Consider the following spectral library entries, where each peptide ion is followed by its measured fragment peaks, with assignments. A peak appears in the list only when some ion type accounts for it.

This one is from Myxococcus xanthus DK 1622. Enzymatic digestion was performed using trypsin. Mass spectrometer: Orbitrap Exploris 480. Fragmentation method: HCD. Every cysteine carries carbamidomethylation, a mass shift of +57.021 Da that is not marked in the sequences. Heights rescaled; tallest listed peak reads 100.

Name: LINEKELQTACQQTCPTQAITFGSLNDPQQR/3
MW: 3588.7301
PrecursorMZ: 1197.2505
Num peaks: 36
303.177 7 y(2)
327.167 9 int. PTQ
398.202 12 int. PTQA
511.285 10 int. PTQAI
528.288 96 y(4)
643.316 16 y(5)
727.398 11 b(6)
757.357 29 y(6)
829.416 6 b(14)(2+)
840.482 20 b(7)
870.442 18 y(7)
878.439 7 y(16)-NH3(2+)
886.948 24 y(16)(2+)
957.474 22 y(8)
966.963 10 y(17)(2+)
968.541 25 b(8)
1014.496 77 y(9)
1069.588 14 b(9)
1072.513 6 b(18)(2+)
1099.521 14 b(19)-NH3(2+)
1108.035 15 b(19)(2+)
1140.626 18 b(10)
1161.564 44 y(10)
1164.569 6 b(20)(2+)
1262.611 100 y(11)
1300.658 10 b(11)
1375.699 37 y(12)
1428.715 12 b(12)
1446.732 33 y(13)
1556.771 11 b(13)
1574.788 10 y(14)
1657.834 12 b(14)
1772.900 36 y(16)
1800.837 7 b(15)-NH3
1817.857 24 b(15)
1932.926 10 y(17)
Confidence: 0.99

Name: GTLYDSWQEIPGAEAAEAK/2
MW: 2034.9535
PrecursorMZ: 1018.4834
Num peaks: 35
254.150 17 b(3)-H2O
272.160 3 b(3)
347.193 3 y(3)
355.160 2 int. PGAE
392.182 4 int. LYD
407.230 2 a(4)
418.230 5 y(4)
435.224 2 b(4)
489.266 5 y(5)
497.236 2 int. PGAEAA
532.238 2 b(5)-H2O
550.250 3 b(5)
618.311 4 y(6)
619.274 3 b(6)-H2O
637.285 4 b(6)
746.370 4 y(8)
795.365 3 a(7)
805.351 5 b(7)-H2O
823.363 3 b(7)
825.406 2 y(9)-H2O
843.420 100 y(9)
933.409 3 b(8)-H2O
951.417 2 b(8)
956.504 16 y(10)
1062.454 5 b(9)-H2O
1067.531 2 y(11)-H2O
1080.463 6 b(9)
1085.548 18 y(11)
1175.538 5 b(10)-H2O
1193.547 5 b(10)
1196.582 8 y(12)-NH3
1213.606 14 y(12)
1399.688 8 y(13)
1486.717 8 y(14)
1601.747 8 y(15)
Confidence: 0.99